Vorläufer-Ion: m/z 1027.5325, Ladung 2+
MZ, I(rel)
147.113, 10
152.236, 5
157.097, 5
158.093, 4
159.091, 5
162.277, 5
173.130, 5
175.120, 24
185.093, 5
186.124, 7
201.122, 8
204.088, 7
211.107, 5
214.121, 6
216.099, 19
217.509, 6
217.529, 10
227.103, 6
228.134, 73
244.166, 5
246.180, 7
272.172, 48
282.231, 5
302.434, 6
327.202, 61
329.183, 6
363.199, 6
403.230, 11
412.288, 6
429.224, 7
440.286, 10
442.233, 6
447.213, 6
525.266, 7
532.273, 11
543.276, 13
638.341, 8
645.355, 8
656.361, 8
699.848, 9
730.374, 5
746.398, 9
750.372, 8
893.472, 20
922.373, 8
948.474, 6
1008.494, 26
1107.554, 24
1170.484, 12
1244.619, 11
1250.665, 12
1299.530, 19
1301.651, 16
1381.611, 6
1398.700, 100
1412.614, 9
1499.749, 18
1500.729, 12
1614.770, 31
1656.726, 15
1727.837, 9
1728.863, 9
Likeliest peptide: VNLIDTPGHVDFTLEVER (prob. 0.99)
Molecular formula: C91H144N24O30
Calculated monoisotopic mass: 2053.0480 Da
Cleavages seen: 15 of 17
Organism: Homo sapiens
Precursor neutral mass: 2053.050 Da
Order not fixed by the main ion series: V1-N2, V16-E17
Peak assignments:
175.12 → y1
403.23 → y3
532.27 → y4
645.36 → y5
746.40 → y6
893.47 → y7
1008.49 → y8
1107.55 → y9
1244.62 → y10
1301.65 → y11
1398.70 → y12
699.85 → y12²⁺
1499.75 → y13
750.37 → y13²⁺
1614.77 → y14
1727.84 → y15
214.12 → b2
327.20 → b3
440.29 → b4
656.36 → b6
158.09 → y1-NH3
638.34 → b6-H2O
186.12 → a2
412.29 → a4
228.13 → internal NL

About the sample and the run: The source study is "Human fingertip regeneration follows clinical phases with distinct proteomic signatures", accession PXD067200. The sample was obtained from Homo sapiens. Experimental condition: material: wound fluid; clinical group: fingertip amputation wound; treatment: silicone finger cap. The proteins had been digested by trypsin. Instrument used: Q Exactive HF.